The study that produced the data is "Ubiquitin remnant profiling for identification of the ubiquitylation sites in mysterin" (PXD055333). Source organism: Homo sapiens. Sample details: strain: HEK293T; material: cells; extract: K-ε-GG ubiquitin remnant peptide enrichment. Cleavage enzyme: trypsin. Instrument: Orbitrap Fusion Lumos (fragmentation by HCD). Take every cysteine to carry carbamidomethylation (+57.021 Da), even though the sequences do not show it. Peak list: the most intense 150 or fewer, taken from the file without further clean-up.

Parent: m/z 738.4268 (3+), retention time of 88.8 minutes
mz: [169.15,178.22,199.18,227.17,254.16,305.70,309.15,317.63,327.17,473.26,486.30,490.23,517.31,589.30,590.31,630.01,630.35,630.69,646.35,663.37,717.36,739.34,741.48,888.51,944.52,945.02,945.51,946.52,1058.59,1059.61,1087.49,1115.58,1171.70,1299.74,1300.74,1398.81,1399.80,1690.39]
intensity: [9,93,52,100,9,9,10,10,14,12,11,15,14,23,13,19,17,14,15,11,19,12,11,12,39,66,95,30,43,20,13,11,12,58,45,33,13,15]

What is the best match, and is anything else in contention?
LLVPTQYVGAIIGK(+114.04)EGATIR
Posterior probability: 99%

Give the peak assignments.
199.18 → a2
227.17 → b2
309.15 → internal PTQ-18
327.17 → internal PTQ
473.26 → y8^2
490.23 → internal PTQY
517.31 → y5
589.30 → internal PTQYV
590.31 → internal PTQYV iso1
630.01 → y17^3
630.35 → y17^3 iso1
630.69 → y17^3 iso2
646.35 → y6
944.52 → y17^2
945.02 → y17^2 iso1
945.51 → y8
946.52 → y8 iso1
1058.59 → y9
1059.61 → y9 iso1
1299.74 → y12
1300.74 → y12 iso1
1398.81 → y13
1399.80 → y13 iso1